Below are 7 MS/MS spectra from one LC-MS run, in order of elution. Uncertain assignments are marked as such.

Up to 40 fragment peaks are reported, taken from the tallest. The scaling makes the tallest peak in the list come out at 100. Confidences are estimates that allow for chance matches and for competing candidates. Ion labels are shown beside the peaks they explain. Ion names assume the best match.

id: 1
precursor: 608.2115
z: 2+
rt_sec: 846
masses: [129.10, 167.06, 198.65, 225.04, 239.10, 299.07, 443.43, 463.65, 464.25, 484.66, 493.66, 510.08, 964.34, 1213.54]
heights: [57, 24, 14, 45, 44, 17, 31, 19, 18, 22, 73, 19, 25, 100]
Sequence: not identified

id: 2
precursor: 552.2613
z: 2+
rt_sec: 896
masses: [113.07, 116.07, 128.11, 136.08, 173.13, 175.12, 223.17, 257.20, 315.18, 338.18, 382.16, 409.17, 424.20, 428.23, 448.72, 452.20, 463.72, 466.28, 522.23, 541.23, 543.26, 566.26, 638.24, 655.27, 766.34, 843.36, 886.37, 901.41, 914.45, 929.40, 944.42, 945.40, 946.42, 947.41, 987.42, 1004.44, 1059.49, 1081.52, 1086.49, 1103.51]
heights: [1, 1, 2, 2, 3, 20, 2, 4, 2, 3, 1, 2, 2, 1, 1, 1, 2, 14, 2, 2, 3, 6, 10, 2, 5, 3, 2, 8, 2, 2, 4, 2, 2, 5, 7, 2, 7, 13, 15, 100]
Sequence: no confident match

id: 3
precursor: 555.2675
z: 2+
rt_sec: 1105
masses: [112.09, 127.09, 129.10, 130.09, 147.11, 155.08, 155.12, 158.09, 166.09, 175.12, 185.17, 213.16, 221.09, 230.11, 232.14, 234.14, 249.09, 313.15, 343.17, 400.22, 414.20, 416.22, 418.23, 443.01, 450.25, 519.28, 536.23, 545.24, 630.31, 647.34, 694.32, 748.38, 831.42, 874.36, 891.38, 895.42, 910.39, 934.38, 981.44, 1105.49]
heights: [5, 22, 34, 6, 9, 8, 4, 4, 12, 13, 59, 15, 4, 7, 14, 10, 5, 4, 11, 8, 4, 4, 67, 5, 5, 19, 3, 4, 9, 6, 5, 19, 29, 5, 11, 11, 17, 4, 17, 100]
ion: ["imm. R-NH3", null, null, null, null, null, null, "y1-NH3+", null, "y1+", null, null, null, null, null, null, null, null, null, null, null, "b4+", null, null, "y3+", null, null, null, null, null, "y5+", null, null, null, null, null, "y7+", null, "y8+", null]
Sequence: KATDEDFQR
Posterior probability: 90%
Intensity explained: 12%
Probable co-eluting peptide: IVM(+15.99)TQTPSSK (2+, m/z 554.29): y1+ 147.11, b2+ 213.16, y2+ 234.14, y4+ 418.23, y5+ 519.28, y6+ 647.34, y7+ 748.38

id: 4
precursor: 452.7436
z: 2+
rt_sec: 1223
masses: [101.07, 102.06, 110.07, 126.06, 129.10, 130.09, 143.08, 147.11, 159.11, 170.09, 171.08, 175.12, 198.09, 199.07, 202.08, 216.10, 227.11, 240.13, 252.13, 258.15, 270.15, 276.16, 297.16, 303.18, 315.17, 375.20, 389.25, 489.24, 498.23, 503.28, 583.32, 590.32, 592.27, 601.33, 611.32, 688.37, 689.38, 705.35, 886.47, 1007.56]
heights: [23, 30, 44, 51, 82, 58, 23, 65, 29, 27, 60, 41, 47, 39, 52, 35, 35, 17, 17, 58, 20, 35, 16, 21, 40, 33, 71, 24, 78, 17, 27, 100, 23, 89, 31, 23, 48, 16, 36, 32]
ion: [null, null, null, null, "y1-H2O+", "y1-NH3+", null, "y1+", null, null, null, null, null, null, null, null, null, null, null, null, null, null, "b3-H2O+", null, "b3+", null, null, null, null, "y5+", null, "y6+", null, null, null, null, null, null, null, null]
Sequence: KADSDAAVK
Posterior probability: 80%
Could also be: AKDEADKK (confidence 5%)
Another sequence also explains some of the peaks.

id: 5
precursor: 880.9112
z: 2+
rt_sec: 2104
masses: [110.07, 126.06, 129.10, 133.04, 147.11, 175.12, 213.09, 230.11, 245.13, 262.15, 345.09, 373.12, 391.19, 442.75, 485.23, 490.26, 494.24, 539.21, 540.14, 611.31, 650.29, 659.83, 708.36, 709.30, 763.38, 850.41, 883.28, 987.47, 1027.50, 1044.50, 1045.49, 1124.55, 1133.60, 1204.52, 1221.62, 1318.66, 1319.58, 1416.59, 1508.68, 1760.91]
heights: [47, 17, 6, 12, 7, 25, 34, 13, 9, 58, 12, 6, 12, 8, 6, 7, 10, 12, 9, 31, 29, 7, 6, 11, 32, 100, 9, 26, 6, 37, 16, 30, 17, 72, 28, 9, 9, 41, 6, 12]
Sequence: none found

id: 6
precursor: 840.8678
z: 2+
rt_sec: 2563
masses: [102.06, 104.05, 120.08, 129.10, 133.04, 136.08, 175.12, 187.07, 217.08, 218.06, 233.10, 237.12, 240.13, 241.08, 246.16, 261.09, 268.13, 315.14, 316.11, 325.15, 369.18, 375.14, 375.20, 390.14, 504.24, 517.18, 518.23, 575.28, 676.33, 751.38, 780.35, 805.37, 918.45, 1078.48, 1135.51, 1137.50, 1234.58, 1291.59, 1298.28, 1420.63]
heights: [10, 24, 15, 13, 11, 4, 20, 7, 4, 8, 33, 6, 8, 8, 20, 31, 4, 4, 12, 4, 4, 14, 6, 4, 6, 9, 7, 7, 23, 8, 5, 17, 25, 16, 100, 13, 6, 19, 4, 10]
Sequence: no peptide assigned

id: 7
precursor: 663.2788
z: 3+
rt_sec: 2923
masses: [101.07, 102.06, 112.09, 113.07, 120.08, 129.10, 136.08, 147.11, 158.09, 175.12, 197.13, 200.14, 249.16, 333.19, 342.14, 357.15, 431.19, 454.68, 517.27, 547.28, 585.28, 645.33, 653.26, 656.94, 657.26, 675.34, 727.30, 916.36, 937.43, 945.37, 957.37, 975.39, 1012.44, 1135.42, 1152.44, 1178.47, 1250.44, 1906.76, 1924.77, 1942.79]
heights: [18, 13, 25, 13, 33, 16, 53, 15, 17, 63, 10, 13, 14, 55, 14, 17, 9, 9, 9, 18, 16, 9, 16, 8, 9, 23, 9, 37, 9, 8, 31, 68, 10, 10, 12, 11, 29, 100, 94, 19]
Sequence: no confident match

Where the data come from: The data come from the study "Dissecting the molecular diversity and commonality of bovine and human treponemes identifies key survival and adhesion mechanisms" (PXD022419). Sample details: organism: Treponema sp. T19; material: cell pellet. Protein cleavage by trypsin. Spectra from Q Exactive.